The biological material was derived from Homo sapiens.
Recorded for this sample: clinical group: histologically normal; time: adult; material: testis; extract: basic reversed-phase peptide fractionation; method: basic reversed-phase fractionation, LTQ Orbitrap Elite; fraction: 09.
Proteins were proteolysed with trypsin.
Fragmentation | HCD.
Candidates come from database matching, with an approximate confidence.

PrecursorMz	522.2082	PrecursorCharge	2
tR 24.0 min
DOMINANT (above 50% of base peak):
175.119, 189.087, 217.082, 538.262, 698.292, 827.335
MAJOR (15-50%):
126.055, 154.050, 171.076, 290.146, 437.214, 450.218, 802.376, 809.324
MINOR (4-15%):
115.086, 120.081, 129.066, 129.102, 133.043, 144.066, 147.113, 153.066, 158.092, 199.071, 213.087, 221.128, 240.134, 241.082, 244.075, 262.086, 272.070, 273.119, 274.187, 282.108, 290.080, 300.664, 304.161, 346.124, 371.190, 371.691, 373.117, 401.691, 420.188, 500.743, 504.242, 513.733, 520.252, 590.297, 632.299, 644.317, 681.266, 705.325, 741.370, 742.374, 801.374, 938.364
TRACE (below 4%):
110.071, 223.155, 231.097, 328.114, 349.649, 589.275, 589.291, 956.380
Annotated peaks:
F immonium: 120.081
C(cam) immonium: 133.043
y1-NH3: 158.092
y1: 175.119
a2: 189.087
b2-H2O: 199.071
b2: 217.082
C[+57.0215]T-H2O internal: 244.075
C[+57.0215]T internal: 262.086
EC[+57.0215]-H2O internal: 272.070
y2-NH3: 273.119
EC[+57.0215] internal: 290.080
y2: 290.146
b3-H2O: 328.114
b3: 346.124
y5²⁺: 349.649
y3-NH3: 420.188
y3: 437.214
y4-H2O: 520.252
y4: 538.262
y5-NH3: 681.266
y5: 698.292
y6-H2O: 809.324
y6: 827.335
y7-H2O: 938.364
y7: 956.380
Best candidate: SEEC[+57.0215]TFDR (prob. 99%)
Mods: carbamidomethylation on C4; Molecular formula: C41H62N12O18S; Monoisotopic mass: 1042.4026 Da; Protein: Laminin subunit gamma-3 (LAMC3, Q9Y6N6); Location: 333-340; Taxon: Homo sapiens; Neutral mass: 1042.402 Da; Order not shown by the fragments: none